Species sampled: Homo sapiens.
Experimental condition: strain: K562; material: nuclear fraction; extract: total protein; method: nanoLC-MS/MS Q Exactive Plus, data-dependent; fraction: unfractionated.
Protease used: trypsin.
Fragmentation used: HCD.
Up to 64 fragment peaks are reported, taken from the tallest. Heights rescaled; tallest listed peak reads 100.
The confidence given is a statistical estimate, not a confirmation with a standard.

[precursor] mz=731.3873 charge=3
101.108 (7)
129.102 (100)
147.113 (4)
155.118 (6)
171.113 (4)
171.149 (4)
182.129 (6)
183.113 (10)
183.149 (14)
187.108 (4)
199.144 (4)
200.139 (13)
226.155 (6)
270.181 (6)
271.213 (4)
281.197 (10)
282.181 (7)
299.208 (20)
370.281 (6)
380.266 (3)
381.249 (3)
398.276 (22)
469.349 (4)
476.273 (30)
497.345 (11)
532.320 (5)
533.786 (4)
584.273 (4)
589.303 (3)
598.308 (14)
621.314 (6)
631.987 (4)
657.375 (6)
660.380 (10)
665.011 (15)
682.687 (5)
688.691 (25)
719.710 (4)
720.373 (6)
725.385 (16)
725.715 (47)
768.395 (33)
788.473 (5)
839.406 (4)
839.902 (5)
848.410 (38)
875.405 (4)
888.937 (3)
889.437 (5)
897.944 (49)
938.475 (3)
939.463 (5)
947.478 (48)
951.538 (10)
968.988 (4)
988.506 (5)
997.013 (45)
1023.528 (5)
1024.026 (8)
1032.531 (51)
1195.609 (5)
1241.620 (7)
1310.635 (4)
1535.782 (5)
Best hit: KAVVVC[Carbamidomethyl]PKDEDYKQRTQK
Conf.: firm, 99%
Next best: -
Modified residues: carbamidomethylation on C6; Calculated monoisotopic mass: 2191.1419 Da; Matched intensity: 93%; Taxon: Homo sapiens; Observed mass: 2191.140 Da
Assigned peaks:
101.108 (7) <a1>
129.102 (100) <y1-18>
147.113 (4) <y1>
155.118 (6) <n/a>
171.113 (4) <internal-AV>
171.149 (4) <internal-VV-28>
182.129 (6) <b2-18>
183.113 (10) <b2-17>
183.149 (14) <n/a>
187.108 (4) <n/a>
199.144 (4) <internal-VV>
200.139 (13) <b2>
226.155 (6) <internal-PK>
270.181 (6) <internal-AVV>
271.213 (4) <a3>
281.197 (10) <b3-18>
282.181 (7) <b3-17>
299.208 (20) <b3>
370.281 (6) <a4>
380.266 (3) <b4-18>
381.249 (3) <b4-17>
398.276 (22) <b4>
469.349 (4) <a5>
476.273 (30) <y7^2>
497.345 (11) <b5>
532.320 (5) <y4>
533.786 (4) <y8^2>
584.273 (4) <n/a>
589.303 (3) <y9-18^2>
598.308 (14) <y9^2>
621.314 (6) <b11^2>
631.987 (4) <y15^3>
657.375 (6) <b6>
660.380 (10) <y5>
665.011 (15) <y16^3>
682.687 (5) <n/a>
688.691 (25) <y17^3>
719.710 (4) <n/a>
720.373 (6) <n/a>
725.385 (16) <precursor-18^3>
725.715 (47) <precursor-17^3>
768.395 (33) <y12^2>
788.473 (5) <y6>
839.406 (4) <y13-18^2>
839.902 (5) <y13-17^2>
848.410 (38) <y13^2>
875.405 (4) <n/a>
888.937 (3) <y14-18^2>
889.437 (5) <y14-17^2>
897.944 (49) <y14^2>
938.475 (3) <y15-18^2>
939.463 (5) <n/a>
947.478 (48) <y15^2>
951.538 (10) <y7>
968.988 (4) <n/a>
988.506 (5) <y16-17^2>
997.013 (45) <y16^2>
1023.528 (5) <b17^2>
1024.026 (8) <y17-17^2>
1032.531 (51) <y17^2>
1195.609 (5) <y9>
1241.620 (7) <b11>
1310.635 (4) <y10>
1535.782 (5) <y12>